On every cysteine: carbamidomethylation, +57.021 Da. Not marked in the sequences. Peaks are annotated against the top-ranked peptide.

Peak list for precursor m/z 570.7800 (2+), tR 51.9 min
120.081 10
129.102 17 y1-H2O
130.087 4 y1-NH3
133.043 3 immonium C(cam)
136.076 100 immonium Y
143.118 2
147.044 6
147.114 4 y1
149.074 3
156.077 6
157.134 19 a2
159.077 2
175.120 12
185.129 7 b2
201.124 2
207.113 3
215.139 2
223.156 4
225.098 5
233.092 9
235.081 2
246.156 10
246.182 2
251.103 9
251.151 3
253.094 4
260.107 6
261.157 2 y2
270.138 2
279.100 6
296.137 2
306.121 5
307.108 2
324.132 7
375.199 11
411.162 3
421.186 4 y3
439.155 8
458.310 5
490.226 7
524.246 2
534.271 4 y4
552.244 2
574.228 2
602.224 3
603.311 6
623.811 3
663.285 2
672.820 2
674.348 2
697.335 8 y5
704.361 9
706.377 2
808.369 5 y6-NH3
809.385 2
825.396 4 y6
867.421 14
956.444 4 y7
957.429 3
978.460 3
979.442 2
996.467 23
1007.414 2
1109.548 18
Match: AIMQYLCNK (prob. 99%)
Mods: only the fixed ones | Molecular formula: C49H81N13O14S2 | Error: -1.1 ppm | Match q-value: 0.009 | Neutral mass: 1139.545 Da

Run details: Proteins were cut into peptides with trypsin. Instrument used: Q Exactive HF.